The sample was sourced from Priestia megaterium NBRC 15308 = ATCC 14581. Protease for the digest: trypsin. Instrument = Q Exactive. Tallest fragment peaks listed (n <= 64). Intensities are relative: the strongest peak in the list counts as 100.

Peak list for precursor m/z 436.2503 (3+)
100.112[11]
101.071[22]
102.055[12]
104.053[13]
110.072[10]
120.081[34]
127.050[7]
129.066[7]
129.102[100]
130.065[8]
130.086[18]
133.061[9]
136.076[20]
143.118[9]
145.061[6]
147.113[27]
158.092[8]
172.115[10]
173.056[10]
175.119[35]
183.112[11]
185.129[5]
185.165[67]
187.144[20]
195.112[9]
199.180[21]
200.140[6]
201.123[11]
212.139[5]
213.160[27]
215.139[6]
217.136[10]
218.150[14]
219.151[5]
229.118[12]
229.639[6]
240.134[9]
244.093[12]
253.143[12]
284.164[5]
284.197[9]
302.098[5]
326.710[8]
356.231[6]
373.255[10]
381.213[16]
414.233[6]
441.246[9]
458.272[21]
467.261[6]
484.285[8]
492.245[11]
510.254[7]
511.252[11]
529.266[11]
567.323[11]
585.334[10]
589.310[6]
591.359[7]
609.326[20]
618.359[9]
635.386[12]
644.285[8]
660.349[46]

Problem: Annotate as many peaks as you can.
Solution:
imm Q: 101.071
imm E: 102.055
y_1-H2O: 129.102
y_1-NH3: 130.086
imm Y: 136.076
y_1: 147.113
y_2-H2O: 200.140
y_2-NH3: 201.123
y_2: 218.150
b_6-H2O 2+: 284.164
b_4: 356.231
y_3: 381.213
b_5-NH3: 467.261
b_5: 484.285
y_4-H2O: 492.245
y_4: 510.254
b_6-H2O: 567.323
b_6: 585.334
y_5: 609.326

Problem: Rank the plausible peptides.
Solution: KGLGQTLVEYAK (99%)

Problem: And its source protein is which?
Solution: Uncharacterized protein (BG04_1209, A0A0B6AVE8), residues 95 to 106.

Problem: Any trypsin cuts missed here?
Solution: 1: after K1.

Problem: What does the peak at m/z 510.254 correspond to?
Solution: The peak at m/z 510.254 is the ion y_4, which here means the last 4 residues (EYAK), charge 1+.

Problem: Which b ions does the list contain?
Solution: b4, b5 and b6.